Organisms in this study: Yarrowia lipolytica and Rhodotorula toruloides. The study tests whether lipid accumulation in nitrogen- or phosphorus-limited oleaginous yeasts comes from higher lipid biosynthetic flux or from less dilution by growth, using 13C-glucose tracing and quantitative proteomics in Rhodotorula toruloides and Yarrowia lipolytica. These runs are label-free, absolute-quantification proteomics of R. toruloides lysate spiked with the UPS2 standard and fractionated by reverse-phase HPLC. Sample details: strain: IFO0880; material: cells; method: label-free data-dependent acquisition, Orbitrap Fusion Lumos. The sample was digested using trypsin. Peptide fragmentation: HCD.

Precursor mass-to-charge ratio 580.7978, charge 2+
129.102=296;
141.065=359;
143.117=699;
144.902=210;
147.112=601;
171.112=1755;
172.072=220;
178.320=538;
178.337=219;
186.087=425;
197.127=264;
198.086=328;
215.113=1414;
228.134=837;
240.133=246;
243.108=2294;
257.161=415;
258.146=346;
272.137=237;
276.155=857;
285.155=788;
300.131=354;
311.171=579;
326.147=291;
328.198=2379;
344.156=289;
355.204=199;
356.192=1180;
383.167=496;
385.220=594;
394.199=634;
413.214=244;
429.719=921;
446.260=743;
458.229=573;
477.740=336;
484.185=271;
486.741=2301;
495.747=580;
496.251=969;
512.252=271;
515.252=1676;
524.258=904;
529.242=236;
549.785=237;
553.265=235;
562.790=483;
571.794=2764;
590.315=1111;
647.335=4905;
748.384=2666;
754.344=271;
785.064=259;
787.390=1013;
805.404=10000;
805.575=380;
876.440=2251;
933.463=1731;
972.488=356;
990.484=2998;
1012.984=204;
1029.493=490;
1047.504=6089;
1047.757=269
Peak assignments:
m/z 805.404: y9
m/z 1047.504: y13
m/z 647.335: y7
m/z 990.484: y12
m/z 571.794: prec-H2O++
m/z 748.384: y8
m/z 328.198: a5
m/z 486.741: y12-H2O++
m/z 243.108: internal GGGA
m/z 876.440: y10
m/z 171.112: b2
m/z 933.463: y11
m/z 515.252: y13-H2O++
m/z 356.192: b5
m/z 590.315: y6
m/z 787.390: y9-H2O
m/z 496.251: b7-H2O
m/z 429.719: y10-H2O++
m/z 524.258: y13++
m/z 276.155: y2
m/z 228.134: b3
m/z 285.155: b4
m/z 446.260: y4
m/z 143.117: a2
m/z 394.199: y9-H2O++
m/z 147.112: y1
m/z 385.220: a6
m/z 495.747: y12++
m/z 458.229: y11-H2O++
m/z 1029.493: y13-H2O
m/z 186.087: internal GGA
m/z 257.161: a4
m/z 258.146: y2-H2O
m/z 129.102: y1-H2O
m/z 754.344: b11-H2O
m/z 413.214: b6
m/z 172.072: internal GGG
Assignment: LGGGAGTGGSGLEK 0.99
PTMs: none
Mass error: -2.0 ppm
Bond coverage: 11 of 13
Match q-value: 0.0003